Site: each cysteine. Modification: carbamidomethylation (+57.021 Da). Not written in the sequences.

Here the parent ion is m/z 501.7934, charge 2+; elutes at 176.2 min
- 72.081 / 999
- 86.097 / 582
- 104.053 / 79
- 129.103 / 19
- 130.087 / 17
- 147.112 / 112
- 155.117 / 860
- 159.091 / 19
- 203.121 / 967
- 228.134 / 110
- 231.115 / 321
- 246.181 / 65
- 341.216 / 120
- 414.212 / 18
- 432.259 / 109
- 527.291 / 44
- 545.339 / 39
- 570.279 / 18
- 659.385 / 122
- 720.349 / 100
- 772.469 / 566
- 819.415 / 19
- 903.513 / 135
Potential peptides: {"VMLNLWVK": 0.99}
Monoisotopic mass: 1001.5732 Da; Matched intensity: 81%; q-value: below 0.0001; Protein: GTPase Era (era, Q88MY4); Residues: 275-282; Neutral mass: 1001.572 Da
Fragment ions: {"72.081": "immonium V", "86.097": "immonium L/I", "104.053": "immonium M", "129.103": "y1-H2O", "130.087": "y1-NH3", "147.112": "y1", "159.091": "immonium W", "203.121": "a2", "228.134": "int LN", "231.115": "b2", "246.181": "y2", "341.216": "int LNL", "414.212": "int NLW", "432.259": "y3", "545.339": "y4", "659.385": "y5", "772.469": "y6", "903.513": "y7"}

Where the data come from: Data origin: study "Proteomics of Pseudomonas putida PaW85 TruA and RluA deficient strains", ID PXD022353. Derived from Pseudomonas putida KT2440. Experimental condition: strain: PaW85 (KT2440 isogenic); material: whole cells; genotype: rluA deletion; medium: M9 glucose + casamino acids; time: mid-log phase. Cleavage enzyme: trypsin. The experiment used LTQ Orbitrap XL as its mass spectrometer.